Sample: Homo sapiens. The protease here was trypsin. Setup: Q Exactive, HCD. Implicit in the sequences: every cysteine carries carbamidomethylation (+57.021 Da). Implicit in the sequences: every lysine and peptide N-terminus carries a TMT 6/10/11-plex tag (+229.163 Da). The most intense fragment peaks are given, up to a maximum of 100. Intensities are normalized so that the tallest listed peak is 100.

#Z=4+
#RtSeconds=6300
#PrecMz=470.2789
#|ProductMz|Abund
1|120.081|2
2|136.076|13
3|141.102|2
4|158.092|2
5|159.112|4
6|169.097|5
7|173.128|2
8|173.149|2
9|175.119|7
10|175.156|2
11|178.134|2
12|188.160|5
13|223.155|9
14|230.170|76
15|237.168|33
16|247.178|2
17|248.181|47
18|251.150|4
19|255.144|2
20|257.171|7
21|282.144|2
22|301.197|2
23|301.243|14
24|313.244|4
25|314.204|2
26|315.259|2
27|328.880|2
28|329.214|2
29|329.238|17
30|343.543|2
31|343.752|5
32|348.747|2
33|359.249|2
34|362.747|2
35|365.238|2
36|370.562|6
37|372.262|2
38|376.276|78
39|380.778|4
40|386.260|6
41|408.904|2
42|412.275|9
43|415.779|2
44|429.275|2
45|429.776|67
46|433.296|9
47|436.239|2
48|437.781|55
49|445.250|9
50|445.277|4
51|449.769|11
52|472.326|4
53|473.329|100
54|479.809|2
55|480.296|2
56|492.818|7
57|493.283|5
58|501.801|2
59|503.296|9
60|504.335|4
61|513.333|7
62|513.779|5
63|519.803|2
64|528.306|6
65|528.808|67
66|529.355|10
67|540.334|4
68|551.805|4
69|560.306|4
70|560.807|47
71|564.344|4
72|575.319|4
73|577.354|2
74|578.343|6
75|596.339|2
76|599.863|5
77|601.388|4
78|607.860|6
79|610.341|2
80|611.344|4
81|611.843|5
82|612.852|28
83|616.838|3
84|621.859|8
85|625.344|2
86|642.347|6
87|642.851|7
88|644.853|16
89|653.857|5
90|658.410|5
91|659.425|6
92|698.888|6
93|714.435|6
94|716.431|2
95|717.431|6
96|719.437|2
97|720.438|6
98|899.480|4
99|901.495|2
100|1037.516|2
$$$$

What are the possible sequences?
VKGDM(+15.99)DVSVPK, 99%

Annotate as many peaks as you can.
y(2) at 473.329 | y(1) at 376.276 | intact tag at 230.170 | b(4)²⁺ at 429.776 | b(6)²⁺ at 560.807 | y(2)²⁺ at 237.168 | b(1) at 329.238 | b(8)-H2O²⁺ at 644.853 | a(1) at 301.243 | b(5)²⁺ at 503.296 | y(4) at 659.425 | b(2)²⁺ at 343.752 | b(8)²⁺ at 653.857 | b(6)-H2O²⁺ at 551.805 | b(3)²⁺ at 372.262 | b(7)²⁺ at 610.341 | y(1)-NH3 at 359.249

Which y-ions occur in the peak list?
y1, y2 and y4.